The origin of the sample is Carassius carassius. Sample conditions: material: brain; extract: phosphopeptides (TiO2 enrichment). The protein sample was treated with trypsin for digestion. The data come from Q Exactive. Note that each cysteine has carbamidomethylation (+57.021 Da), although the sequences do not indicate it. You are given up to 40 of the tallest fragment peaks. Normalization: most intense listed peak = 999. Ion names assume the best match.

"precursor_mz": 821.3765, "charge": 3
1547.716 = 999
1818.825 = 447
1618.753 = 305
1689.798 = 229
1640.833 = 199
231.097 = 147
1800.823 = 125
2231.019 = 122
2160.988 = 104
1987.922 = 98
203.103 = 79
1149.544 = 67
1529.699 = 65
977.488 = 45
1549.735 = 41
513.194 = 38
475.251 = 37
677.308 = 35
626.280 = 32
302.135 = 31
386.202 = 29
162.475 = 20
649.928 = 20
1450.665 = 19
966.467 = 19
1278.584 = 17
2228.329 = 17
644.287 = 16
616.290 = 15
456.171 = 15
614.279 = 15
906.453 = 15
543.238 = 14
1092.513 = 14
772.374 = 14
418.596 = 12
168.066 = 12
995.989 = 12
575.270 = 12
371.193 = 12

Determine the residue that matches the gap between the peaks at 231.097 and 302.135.
Observed difference: 71.038. Matching residue: alanine (A). Residue mass: 71.037.

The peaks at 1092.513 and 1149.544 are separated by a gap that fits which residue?
Here the gap is 57.031, a match for glycine (G) with its residue mass of 57.021.

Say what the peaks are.
475.25 is y5, 677.31 is y7, 906.45 is y9, 977.49 is y10, 1092.51 is y11, 1149.54 is y12, 575.27 is y12^2+, 1278.58 is y13, 1450.67 is y15, 1547.72 is y16, 1618.75 is y17, 1689.80 is y18, 1818.83 is y19, 966.47 is y20^2+, 2160.99 is y23, 231.10 is b2, 302.14 is b3, 644.29 is b7, 1529.70 is y16-H2O, 1800.82 is y19-H2O, 456.17 is b5-H2O, 513.19 is b6-H2O, 626.28 is b7-H2O, 203.10 is a2, 616.29 is a7, 371.19 is internal-GIEA

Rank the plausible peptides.
1. TEAGDGIEAAPATEGDATKSDGEAAK, high, 99%

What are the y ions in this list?
y5, y7, y9, y10, y11, y12, y13, y15, y16, y17, y18, y19, y20 and y23.